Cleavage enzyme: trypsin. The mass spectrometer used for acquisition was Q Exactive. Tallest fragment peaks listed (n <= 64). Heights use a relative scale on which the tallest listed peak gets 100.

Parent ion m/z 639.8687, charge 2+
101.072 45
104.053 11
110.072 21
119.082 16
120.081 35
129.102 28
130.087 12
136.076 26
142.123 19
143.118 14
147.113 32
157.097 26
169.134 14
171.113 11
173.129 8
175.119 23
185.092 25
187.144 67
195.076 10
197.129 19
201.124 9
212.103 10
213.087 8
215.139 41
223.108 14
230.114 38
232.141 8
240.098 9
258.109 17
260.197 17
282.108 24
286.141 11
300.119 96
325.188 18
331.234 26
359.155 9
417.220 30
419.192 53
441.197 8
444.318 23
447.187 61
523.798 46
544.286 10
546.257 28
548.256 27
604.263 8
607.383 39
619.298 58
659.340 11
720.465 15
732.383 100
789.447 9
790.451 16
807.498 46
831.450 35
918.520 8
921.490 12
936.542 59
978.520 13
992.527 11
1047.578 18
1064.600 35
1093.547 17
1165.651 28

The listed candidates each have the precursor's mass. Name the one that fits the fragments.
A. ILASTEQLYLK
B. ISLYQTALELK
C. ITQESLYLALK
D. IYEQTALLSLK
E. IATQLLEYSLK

Option C: ITQESLYLALK.

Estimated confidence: 0.99
Peak annotations:
m/z 187.14: a2
m/z 936.54: y8
m/z 523.80: y9-H2O 2+
m/z 807.50: y7
m/z 101.07: imm. Q
m/z 215.14: b2
m/z 607.38: y5
m/z 1064.60: y9
m/z 147.11: y1
m/z 129.10: y1-H2O
m/z 1165.65: y10
m/z 331.23: y3
m/z 136.08: imm. Y
m/z 444.32: y4
m/z 197.13: b2-H2O
m/z 1047.58: y9-NH3
m/z 325.19: b3-H2O
m/z 260.20: y2
m/z 720.47: y6
m/z 130.09: y1-NH3
m/z 359.16: internal TQE